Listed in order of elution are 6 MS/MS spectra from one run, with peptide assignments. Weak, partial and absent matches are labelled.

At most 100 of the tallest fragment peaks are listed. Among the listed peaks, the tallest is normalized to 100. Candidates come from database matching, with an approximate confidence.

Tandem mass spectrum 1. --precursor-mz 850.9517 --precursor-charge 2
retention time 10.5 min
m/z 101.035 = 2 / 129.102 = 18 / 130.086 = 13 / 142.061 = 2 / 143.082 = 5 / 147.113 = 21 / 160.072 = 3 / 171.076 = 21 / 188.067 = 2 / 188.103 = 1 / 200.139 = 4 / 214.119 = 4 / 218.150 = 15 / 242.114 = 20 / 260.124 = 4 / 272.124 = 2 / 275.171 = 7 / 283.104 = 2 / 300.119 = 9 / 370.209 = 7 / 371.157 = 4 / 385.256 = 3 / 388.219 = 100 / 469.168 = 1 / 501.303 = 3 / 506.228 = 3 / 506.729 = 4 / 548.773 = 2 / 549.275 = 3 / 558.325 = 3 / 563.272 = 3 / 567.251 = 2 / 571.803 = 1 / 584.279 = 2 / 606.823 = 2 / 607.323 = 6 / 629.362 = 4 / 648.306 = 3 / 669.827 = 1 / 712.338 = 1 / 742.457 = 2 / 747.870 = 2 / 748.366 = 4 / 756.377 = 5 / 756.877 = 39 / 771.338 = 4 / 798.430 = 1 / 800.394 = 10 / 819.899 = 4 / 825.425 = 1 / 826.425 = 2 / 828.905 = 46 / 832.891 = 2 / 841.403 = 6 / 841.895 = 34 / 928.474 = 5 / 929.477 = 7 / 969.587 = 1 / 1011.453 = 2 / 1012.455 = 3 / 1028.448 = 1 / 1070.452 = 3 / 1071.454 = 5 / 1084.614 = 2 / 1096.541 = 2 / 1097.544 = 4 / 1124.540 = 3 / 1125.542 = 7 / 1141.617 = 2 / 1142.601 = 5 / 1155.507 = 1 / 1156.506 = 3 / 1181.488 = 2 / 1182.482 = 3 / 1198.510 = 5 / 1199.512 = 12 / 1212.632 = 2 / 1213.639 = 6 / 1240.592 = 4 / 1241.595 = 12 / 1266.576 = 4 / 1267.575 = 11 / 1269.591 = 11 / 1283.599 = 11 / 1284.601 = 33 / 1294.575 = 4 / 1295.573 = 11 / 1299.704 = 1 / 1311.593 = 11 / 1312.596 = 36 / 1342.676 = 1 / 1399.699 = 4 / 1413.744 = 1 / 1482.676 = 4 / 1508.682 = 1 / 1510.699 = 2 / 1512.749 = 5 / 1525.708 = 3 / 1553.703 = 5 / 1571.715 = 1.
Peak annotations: y3 (385.256) | y6 (742.457) | y8 (969.587) | y9 (1084.614) | y11 (1299.704) | y12 (1413.744) | y14-H2O++ (798.430) | b2-H2O (171.076)
Candidates: {"STVNSQDQVTQKPLR": 0.40, "anything else": 0.60}

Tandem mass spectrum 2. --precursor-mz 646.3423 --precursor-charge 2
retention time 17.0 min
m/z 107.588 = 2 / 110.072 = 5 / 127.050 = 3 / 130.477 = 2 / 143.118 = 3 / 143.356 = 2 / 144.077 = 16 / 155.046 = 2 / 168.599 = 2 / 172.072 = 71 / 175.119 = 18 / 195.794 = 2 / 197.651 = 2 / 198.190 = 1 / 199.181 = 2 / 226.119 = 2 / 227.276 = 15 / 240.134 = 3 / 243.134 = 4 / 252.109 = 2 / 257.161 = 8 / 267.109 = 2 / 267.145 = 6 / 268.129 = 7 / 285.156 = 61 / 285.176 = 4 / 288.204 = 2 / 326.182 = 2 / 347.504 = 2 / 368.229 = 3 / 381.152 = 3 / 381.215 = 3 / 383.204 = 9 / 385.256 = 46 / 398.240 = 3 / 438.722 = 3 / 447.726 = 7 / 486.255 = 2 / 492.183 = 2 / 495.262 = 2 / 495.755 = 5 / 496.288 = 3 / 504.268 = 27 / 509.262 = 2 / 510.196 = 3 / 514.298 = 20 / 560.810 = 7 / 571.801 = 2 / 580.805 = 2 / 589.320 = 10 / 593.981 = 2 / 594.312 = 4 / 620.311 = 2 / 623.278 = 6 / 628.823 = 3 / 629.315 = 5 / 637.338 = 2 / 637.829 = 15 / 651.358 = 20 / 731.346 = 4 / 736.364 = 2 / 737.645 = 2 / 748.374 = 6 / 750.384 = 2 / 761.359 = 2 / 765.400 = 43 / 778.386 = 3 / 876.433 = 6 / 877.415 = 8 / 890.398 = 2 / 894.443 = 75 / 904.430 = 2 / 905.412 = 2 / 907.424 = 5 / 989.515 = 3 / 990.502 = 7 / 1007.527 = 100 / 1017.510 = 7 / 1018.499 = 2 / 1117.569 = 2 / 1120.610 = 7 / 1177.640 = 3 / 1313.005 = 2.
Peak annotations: y1 (175.119) | y2 (288.204) | y3 (385.256) | y4 (514.298) | y5 (651.358) | y5++ (326.182) | y6 (765.400) | y6++ (383.204) | y7 (894.443) | y7++ (447.726) | y8 (1007.527) | y8++ (504.268) | y9 (1120.610) | y9++ (560.810) | y10 (1177.640) | y10++ (589.320) | b2 (172.072) | b3 (285.156) | b4 (398.240) | b7 (778.386) | b8 (907.424) | b10 (1117.569) | y3-NH3 (368.229) | y4-H2O (496.288) | y6-NH3 (748.374) | y7-H2O (876.433) | y7-NH3 (877.415) | y7-H2O++ (438.722) | y8-H2O (989.515) | y8-NH3 (990.502) | y8-H2O++ (495.262) | y8-NH3++ (495.755) | y10-NH3++ (580.805) | b2-NH3 (155.046) | b3-H2O (267.145) | b3-NH3 (268.129) | b4-NH3 (381.215) | b7-NH3 (761.359) | b8-NH3 (890.398) | a2 (144.077) | a3 (257.161) | precursor-H2O++ (637.338) | precursor-NH3++ (637.829) | internal IE (243.134) | internal NH (252.109) | internal HE (267.109) | internal ENH (381.152) | internal ENHE (510.196) | immonium H (110.072)
Candidates: {"NGIIENHEPLR": 0.99}
Calculated mass: 1290.6680 Da; Cleavages seen: 10 of 10

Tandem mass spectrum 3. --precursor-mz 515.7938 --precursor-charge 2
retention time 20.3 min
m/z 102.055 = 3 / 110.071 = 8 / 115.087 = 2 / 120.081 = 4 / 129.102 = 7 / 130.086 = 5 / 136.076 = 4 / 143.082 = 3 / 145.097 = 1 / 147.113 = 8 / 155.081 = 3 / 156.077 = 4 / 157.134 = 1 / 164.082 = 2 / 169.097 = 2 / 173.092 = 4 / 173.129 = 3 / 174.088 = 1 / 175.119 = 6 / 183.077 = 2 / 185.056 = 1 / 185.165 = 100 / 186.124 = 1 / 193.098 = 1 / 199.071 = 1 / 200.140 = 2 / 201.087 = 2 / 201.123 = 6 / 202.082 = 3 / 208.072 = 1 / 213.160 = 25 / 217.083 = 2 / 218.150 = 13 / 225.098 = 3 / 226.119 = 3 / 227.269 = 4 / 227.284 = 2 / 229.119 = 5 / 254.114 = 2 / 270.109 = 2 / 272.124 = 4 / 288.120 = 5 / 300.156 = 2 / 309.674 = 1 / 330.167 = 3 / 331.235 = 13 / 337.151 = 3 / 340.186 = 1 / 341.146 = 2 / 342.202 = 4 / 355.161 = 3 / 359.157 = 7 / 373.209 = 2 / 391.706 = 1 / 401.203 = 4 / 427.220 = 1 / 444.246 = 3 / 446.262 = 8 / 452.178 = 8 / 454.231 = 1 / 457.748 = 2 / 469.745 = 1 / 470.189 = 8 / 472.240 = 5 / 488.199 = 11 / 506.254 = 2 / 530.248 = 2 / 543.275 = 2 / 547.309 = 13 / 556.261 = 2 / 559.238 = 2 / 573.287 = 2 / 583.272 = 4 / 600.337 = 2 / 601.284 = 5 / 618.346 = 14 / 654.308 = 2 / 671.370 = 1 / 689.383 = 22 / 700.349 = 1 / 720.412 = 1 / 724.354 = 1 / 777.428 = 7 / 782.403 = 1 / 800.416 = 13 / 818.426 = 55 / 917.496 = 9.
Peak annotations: y1 (147.113) | y2 (218.150) | y3 (331.235) | y4 (446.262) | y5 (547.309) | y6 (618.346) | y6++ (309.674) | y7 (689.383) | y8 (818.426) | y9 (917.496) | b2 (213.160) | b3 (342.202) | b7 (700.349) | y1-H2O (129.102) | y1-NH3 (130.086) | y2-H2O (200.140) | y2-NH3 (201.123) | y6-H2O (600.337) | y7-H2O (671.370) | y8-H2O (800.416) | y8-NH3++ (401.203) | a2 (185.165) | internal AA-CO (115.087) | internal AA (143.082) | internal AT-CO (145.097) | internal AT-H2O (155.081) | internal AT (173.092) | internal EA-H2O (183.077) | internal TD-H2O (199.071) | internal EA (201.087) | internal TD (217.083) | internal VE (229.119) | internal EAA-H2O (254.114) | internal ATD-H2O (270.109) | internal EAA (272.124) | internal ATD (288.120) | internal VEA (300.156) | internal TDI (330.167) | internal AATD (359.157) | immonium E (102.055)
Candidates: {"LVEAATDIAK": 0.99}
Calculated mass: 1029.5706 Da; Cleavages seen: 9 of 9

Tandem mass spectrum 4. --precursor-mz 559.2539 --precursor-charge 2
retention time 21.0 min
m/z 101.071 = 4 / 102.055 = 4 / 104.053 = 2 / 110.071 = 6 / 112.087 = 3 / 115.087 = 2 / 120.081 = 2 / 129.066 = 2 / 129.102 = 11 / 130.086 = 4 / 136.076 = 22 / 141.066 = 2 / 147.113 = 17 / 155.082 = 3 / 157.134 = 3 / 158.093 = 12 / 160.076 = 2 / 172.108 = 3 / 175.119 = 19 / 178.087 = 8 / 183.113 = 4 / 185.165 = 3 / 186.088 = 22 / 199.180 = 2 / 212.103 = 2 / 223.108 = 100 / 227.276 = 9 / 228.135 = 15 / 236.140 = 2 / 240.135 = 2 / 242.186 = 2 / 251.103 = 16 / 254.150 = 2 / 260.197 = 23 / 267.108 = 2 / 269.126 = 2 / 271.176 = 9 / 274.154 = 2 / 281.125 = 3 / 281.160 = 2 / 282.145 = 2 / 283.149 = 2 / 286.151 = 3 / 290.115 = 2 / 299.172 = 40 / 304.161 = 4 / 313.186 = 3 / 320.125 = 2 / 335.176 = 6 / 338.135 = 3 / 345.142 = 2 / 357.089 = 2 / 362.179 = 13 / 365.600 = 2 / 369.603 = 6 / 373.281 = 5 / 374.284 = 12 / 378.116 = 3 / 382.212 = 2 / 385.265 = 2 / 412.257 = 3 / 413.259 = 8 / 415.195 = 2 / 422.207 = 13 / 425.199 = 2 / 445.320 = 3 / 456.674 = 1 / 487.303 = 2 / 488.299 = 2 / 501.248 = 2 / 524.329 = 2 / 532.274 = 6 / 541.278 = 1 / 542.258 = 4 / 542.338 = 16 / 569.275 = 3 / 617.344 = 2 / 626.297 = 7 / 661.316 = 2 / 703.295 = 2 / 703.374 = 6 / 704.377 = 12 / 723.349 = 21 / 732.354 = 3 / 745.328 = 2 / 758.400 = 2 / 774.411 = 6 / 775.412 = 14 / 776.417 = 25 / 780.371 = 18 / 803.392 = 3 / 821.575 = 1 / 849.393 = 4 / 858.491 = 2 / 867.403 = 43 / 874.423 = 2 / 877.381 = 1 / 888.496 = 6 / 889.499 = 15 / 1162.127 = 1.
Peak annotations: y1 (147.113) | y3 (335.176) | y4 (422.207) | y5 (569.275) | y6 (626.297) | y7 (723.349) | y7++ (362.179) | y8 (780.371) | y9 (867.403) | b2 (251.103) | b3 (338.135) | y1-H2O (129.102) | y1-NH3 (130.086) | y9-H2O (849.393) | y9-H2O++ (425.199) | b3-H2O (320.125) | a2 (223.108) | internal GP (155.082) | internal GPG (212.103) | immonium M (104.053) | immonium F (120.081) | immonium Y (136.076)
Candidates: {"SYSGPGFSGMK": 0.99}
Calculated mass: 1116.4910 Da; Cleavages seen: 8 of 10

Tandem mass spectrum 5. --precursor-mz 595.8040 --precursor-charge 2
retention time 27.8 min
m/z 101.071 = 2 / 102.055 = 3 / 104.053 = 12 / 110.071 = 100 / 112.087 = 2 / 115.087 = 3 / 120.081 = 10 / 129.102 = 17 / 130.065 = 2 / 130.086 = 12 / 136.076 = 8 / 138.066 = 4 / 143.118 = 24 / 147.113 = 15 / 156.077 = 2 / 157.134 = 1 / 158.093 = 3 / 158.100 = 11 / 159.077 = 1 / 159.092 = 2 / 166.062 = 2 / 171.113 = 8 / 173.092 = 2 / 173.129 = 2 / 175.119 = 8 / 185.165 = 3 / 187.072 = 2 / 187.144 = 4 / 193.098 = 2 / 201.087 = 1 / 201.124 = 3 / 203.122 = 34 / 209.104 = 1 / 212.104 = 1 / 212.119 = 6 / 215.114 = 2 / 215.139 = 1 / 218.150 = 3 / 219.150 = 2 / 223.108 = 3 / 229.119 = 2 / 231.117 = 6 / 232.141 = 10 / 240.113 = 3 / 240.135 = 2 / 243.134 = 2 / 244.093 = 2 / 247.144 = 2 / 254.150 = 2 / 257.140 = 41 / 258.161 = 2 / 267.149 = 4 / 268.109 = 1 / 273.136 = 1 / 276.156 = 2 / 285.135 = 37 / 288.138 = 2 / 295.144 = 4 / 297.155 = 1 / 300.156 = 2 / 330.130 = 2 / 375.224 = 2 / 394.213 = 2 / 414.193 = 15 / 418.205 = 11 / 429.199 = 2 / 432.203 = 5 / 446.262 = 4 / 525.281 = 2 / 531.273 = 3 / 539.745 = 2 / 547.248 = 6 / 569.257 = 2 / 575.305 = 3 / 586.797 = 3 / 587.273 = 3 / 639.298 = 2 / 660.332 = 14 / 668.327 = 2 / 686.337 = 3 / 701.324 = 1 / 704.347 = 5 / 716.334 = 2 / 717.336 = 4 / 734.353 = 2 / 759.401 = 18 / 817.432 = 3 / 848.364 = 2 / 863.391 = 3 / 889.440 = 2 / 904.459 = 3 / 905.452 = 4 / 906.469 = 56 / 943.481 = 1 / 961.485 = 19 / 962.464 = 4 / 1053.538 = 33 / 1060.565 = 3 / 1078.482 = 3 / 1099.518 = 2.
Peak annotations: y1 (175.119) | y2 (232.141) | y4 (418.205) | y5 (547.248) | y6 (660.332) | y7 (759.401) | y8 (906.469) | y9 (1053.538) | b2 (285.135) | b3 (432.203) | b4 (531.273) | y1-NH3 (158.093) | y2-NH3 (215.114) | y8-NH3 (889.440) | b3-H2O (414.193) | a2 (257.140) | precursor-H2O++ (586.797) | internal EG-CO (159.077) | internal EG (187.072) | internal IE-CO (215.139) | internal FV-CO (219.150) | internal IE (243.134) | internal GEG (244.093) | internal FV (247.144) | internal FF-CO (267.149) | internal FF (295.144) | internal IEG (300.156) | internal FFV (394.213) | internal IEGE (429.199) | immonium E (102.055) | immonium H (110.071) | immonium R-NH3 (112.087) | immonium F (120.081)
Candidates: {"HFFVIEGEGR": 0.99}
Calculated mass: 1189.5880 Da; Cleavages seen: 8 of 9

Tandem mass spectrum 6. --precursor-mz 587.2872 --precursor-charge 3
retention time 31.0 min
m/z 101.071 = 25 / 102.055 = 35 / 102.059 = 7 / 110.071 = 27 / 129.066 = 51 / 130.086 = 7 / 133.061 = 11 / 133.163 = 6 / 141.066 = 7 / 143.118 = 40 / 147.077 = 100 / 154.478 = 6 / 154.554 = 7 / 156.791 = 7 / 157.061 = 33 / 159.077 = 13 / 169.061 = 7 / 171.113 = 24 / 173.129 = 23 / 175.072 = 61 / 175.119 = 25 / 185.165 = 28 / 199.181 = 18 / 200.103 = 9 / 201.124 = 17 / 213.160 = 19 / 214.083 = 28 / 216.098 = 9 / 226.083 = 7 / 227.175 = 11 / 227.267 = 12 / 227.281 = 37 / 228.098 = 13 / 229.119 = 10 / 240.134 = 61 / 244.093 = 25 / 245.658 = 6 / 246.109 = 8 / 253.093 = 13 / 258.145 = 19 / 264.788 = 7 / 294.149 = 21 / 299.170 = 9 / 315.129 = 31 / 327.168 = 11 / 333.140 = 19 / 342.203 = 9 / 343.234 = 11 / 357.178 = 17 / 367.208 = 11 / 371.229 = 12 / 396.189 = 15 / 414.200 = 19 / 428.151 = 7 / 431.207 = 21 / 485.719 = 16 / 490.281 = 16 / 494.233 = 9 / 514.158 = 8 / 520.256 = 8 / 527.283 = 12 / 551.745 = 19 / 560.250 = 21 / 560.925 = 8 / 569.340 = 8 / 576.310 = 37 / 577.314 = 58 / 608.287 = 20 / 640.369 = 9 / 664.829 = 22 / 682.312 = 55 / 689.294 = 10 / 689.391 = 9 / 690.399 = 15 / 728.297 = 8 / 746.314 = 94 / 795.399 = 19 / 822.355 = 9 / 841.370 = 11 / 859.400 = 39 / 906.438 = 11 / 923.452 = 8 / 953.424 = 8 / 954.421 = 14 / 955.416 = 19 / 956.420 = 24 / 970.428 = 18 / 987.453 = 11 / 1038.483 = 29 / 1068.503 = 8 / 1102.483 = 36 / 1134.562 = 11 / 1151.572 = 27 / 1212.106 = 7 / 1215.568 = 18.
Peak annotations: y2 (294.149) | y3 (431.207) | y4 (560.250) | y5 (689.294) | y6 (746.314) | y7 (859.400) | y8 (987.453) | y8++ (494.233) | y9 (1102.483) | y9++ (551.745) | y10 (1215.568) | y10++ (608.287) | y11++ (664.829) | b2 (175.072) | b4 (333.140) | y1-NH3 (130.086) | y3-CH4SO (367.208) | y6-CH4SO (682.312) | y6-H2O (728.297) | y7-CH4SO (795.399) | y8-NH3 (970.428) | y8-NH3++ (485.719) | y9-CH4SO (1038.483) | y10-CH4SO (1151.572) | b2-H2O (157.061) | b3-H2O (214.083) | b4-H2O (315.129) | b5-H2O (414.200) | b6-H2O (527.283) | b7-H2O (640.369) | a2 (147.077) | internal SGT-H2O (228.098) | internal GTV-H2O (240.134) | internal SGT (246.109) | internal GTV (258.145) | internal QLG (299.170) | internal ILD (342.203) | internal LDQ (357.178) | internal GTVI (371.229) | immonium Q (101.071) | immonium E (102.055) | immonium H (110.071)
Candidates: {"SSGTVILDQLGEEHM(ox)K": 0.90}
Calculated mass: 1758.8458 Da; Cleavages seen: 12 of 15

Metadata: The protease here was trypsin. Fragment ions were generated by HCD.